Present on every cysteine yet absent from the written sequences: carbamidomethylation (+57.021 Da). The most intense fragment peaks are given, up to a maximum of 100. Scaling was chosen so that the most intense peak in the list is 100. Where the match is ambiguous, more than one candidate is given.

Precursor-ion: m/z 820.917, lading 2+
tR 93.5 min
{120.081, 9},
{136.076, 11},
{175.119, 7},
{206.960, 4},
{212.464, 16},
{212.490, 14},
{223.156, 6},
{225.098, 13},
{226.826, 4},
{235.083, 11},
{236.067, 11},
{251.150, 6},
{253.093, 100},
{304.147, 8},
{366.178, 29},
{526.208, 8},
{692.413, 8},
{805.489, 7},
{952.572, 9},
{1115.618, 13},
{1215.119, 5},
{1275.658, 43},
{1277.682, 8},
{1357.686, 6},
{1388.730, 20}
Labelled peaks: 175.119 [y1] | 692.413 [y5] | 805.489 [y6] | 952.572 [y7] | 1115.618 [y8] | 1275.658 [y9] | 1388.730 [y10] | 253.093 [b2] | 366.178 [b3] | 526.208 [b4] | 235.083 [b2-H2O] | 225.098 [a2] | 223.156 [int(HI-CO)] | 251.150 [int(HI)] | 120.081 [imm(F)] | 136.076 [imm(Y)]
Candidate: DHICYFLYQILR - very high
Mods: only the fixed ones; Share of listed intensity explained: 80%

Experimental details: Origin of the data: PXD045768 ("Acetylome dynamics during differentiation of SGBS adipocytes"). Sample: Homo sapiens. Conditions of this sample: strain: SGBS; material: differentiating adipocytes (cells); treatment: adipogenic differentiation; extract: acetyl-lysine immunoaffinity enriched peptides. Proteins were proteolysed with trypsin. Mass spectrometer: Q Exactive HF.